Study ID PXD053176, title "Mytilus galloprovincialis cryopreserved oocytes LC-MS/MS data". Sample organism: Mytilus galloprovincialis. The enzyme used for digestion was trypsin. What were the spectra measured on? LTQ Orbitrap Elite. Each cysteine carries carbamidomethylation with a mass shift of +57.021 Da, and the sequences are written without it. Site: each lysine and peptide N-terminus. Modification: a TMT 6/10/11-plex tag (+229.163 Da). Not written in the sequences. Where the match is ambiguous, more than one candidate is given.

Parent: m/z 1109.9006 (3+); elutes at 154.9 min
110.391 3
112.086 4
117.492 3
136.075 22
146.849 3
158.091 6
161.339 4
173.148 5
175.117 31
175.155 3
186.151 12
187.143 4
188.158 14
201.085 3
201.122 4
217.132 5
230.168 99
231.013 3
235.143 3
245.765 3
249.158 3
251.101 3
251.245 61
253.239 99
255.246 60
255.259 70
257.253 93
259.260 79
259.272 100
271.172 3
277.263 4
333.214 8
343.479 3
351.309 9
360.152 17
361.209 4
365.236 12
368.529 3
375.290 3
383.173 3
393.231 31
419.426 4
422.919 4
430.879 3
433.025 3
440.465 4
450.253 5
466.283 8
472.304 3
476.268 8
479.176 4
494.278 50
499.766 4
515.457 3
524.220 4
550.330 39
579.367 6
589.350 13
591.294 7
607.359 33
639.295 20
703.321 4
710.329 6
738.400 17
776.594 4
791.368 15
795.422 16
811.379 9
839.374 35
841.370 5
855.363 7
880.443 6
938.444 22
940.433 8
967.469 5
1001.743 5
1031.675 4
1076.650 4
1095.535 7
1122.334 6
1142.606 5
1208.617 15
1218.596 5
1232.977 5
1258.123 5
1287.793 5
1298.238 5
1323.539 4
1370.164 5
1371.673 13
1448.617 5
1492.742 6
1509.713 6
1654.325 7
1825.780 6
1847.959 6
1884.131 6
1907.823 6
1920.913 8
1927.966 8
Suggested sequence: YTIMGPPADKNYFYIQSGTGDVYLR (very strong, 99%)
Chemical formula: C148[13C]8H233N33[15N]2O43S | Explained intensity: 31% | Backbone bonds with an ion: 12 of 24 | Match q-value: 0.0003 | Source protein: Protocadherin Fat 4 (MGAL_10B040811, A0A8B6CNR6) | Location: 1057-1081 | Stretches of unproven order: P6-F13, G18-D21, V22-L24
Marked peaks: 112.086 Imm-R-NH3 | 136.075 Imm-Y | 158.091 y1-NH3 | 175.117 y1 | 230.168 cleaved tag | 271.172 y2-NH3 | 365.236 a1 | 383.173 MGPP internal | 393.231 b1 | 466.283 a2 | 476.268 b2-H2O | 494.278 b2 | 550.330 y4 | 579.367 a3 | 589.350 b3-H2O | 607.359 b3 | 738.400 b4 | 795.422 b5 | 880.443 y8 | 967.469 y9 | 1095.535 y10 | 1208.617 y11 | 1258.123 y20-H2O++ | 1371.673 y12